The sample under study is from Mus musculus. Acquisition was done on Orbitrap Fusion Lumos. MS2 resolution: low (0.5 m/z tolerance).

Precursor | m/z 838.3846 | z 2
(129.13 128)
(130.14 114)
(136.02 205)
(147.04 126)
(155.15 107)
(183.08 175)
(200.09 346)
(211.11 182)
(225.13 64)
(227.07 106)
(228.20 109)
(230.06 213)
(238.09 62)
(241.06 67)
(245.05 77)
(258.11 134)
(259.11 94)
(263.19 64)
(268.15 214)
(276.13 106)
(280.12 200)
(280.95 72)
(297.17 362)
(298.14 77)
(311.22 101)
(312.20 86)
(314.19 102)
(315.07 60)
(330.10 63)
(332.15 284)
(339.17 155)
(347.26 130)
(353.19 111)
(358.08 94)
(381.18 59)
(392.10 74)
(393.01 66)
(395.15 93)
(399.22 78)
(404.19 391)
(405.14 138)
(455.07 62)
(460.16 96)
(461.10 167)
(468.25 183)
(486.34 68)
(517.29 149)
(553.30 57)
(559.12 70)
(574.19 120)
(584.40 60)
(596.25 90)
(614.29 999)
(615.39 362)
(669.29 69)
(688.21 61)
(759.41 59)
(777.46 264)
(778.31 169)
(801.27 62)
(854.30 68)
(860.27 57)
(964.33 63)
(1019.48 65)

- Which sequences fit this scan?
  - NLS(ph)FDELYPLGAEK | 0.99

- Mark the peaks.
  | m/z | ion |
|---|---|
| 129.13 | y1-H2O |
| 136.02 | imm(Y) |
| 147.04 | y1 |
| 200.09 | a2 |
| 211.11 | b2-NH3 |
| 228.20 | b2 |
| 258.11 | y2-H2O |
| 276.13 | y2 |
| 297.17 | b3-H3PO4 |
| 330.10 | y3-NH3 |
| 347.26 | y3 |
| 395.15 | b3 |
| 404.19 | y4 |
| 405.14 | y4 13C |
| 517.29 | y5 |
| 559.12 | b5-H3PO4 |
| 596.25 | y6-H2O |
| 614.29 | y6 |
| 615.39 | y6 13C |
| 688.21 | b6-H3PO4 |
| 759.41 | y7-H2O |
| 777.46 | y7 |
| 778.31 | y7 13C |
| 801.27 | b7-H3PO4 |
| 964.33 | b8-H3PO4 |
| 1019.48 | y9 |

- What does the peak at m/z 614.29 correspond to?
  Peak m/z 614.29 -> y6: the last 6 residues (PLGAEK), charge 1+.